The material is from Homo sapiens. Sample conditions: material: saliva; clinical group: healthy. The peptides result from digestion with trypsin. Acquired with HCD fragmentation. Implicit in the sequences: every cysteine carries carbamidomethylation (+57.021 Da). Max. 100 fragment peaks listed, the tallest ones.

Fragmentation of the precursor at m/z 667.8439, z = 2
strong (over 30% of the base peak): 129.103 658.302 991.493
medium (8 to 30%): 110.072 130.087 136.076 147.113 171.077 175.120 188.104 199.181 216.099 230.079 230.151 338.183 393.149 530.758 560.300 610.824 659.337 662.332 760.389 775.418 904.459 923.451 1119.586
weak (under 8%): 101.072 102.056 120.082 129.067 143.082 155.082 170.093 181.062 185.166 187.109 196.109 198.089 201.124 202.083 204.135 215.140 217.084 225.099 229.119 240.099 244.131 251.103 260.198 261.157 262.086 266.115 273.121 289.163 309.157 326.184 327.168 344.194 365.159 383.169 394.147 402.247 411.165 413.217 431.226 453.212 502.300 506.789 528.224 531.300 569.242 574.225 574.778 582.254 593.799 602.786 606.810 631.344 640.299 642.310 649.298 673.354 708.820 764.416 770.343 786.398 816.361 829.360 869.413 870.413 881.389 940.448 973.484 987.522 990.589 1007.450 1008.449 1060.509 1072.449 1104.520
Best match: NTKSEIMELNR (near certain, 99%)
Molecular formula: C54H95N17O20S
Calculated mass: 1333.6660 Da
From protein: Keratin, type II cytoskeletal 2 oral (KRT76, Q01546)
Residues: 396-406
Species: Homo sapiens
Neutral mass: 1333.673 Da
Peak labels: 991.493 = y8; 175.120 = y1; 560.300 = y9(2+); 904.459 = y7; 662.332 = y5; 1119.586 = y9; 188.104 = a2; 775.418 = y6; 216.099 = b2; 610.824 = y10(2+); 402.247 = y3; 431.226 = b4; 326.184 = b3-18; 198.089 = b2-18; 289.163 = y2; 327.168 = b3-17; 102.056 = imm(E); 973.484 = y8-18; 413.217 = b4-18; 673.354 = b6; 344.194 = b3